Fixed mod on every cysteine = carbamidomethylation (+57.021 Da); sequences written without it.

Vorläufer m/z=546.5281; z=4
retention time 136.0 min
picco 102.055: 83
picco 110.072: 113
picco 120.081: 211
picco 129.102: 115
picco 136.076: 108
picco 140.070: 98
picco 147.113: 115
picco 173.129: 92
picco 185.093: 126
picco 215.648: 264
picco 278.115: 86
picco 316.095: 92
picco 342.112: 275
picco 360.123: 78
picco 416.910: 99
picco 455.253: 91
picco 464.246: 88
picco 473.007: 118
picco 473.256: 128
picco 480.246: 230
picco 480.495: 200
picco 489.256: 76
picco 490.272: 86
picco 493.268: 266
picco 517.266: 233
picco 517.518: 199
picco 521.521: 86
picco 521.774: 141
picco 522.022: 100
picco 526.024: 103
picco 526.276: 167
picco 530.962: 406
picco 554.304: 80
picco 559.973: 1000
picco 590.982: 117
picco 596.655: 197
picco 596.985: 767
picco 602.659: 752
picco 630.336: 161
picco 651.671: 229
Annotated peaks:
- 102.055: a1
- 136.076: immonium Y
- 215.648: y3²⁺
- 360.123: b3-H2O
- 416.910: y10³⁺
- 455.253: y11³⁺
- 490.272: y8²⁺
- 493.268: y12³⁺
- 530.962: y13³⁺
- 559.973: y14³⁺
- 602.659: y15³⁺
- 651.671: y16³⁺
Best hit: ETM[Oxidation]QSLNDRLASYLDRVR
P(correct): 0.99
Modified residues: oxidation on M3; Elemental formula: C90H151N29O32S; Calculated mass: 2182.0801 Da; Precursor error: +1.5 ppm; Matched intensity: 43%; Bond coverage: 9 of 17; Source protein: Keratin, type I cytoskeletal 18 (KRT18, P05783)

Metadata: Sample species: Homo sapiens. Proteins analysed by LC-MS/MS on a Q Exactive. The sample: method: Q Exactive, LC-MS/MS. Digestion enzyme: trypsin. Fragmented by HCD.